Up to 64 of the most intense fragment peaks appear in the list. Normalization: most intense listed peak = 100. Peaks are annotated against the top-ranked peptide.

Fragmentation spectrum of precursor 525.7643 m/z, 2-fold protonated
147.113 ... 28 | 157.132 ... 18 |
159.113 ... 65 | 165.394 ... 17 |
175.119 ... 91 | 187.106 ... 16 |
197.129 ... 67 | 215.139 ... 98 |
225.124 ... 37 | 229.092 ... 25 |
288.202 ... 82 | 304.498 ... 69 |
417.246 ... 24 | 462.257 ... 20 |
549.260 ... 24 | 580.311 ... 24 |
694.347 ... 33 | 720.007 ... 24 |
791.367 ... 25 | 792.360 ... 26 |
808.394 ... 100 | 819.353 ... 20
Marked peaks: 175.119 = y1; 288.202 = y2; 417.246 = y3; 580.311 = y4; 694.347 = y5; 808.394 = y6; 791.367 = y6-NH3; 225.124 = b2-H2O; 215.139 = a2; 229.092 = internal NN
Hits:
* ELNNYEIR (99%)
Modifications: none; Calculated mass: 1049.5142 Da; Observed mass: 1049.514 Da; Order not fixed by the main ion series: E1-L2

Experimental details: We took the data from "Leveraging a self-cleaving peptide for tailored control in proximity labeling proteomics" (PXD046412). Taxon: Homo sapiens. Conditions of this sample: material: cells; extract: streptavidin pull-down of biotinylated proteins. Digestion enzyme: trypsin. Spectrometer: Q Exactive HF. The software merged each recognised isotope cluster into one peak at charge 1.